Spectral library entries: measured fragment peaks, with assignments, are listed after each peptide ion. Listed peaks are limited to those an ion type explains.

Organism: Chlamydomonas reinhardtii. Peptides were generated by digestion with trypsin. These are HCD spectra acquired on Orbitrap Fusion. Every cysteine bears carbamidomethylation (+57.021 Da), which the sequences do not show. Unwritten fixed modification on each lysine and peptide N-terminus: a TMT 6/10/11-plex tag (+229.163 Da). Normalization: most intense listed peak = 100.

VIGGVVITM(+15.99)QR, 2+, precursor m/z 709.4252
175.119=3 [y1]
230.171=7 [cleaved tag]
286.150=1 [y2-NH3]
301.244=5 [a1]
329.239=8 [b1]
414.329=1 [a2]
442.324=4 [b2]
499.348=1 [b3]
556.370=1 [b4]
627.439=2 [a5]
655.431=5 [b5]
677.425=100 [precursor-CH4SO++]
700.424=2 [precursor-H2O++]
726.509=3 [a6]
754.505=5 [b6]
867.587=4 [b7]
912.529=5 [y9-CH4SO]
968.638=2 [b8]
976.528=3 [y9]
1025.610=9 [y10-CH4SO]
1089.611=4 [y10]
ID confidence: 0.99

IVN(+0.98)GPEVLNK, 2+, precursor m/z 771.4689
227.103=2 [int PE]
230.170=28 [cleaved tag]
315.259=11 [a1]
343.255=22 [b1]
376.276=17 [y1]
414.330=2 [a2]
442.324=21 [b2]
490.320=14 [y2]
557.351=90 [b3]
603.404=10 [y3]
614.373=7 [b4]
702.471=7 [y4]
762.472=9 [precursor-H2O++]
939.537=7 [b7]
985.589=100 [y7]
1052.622=3 [b8]
1100.616=30 [y8]
1199.689=16 [y9]
ID confidence: 0.99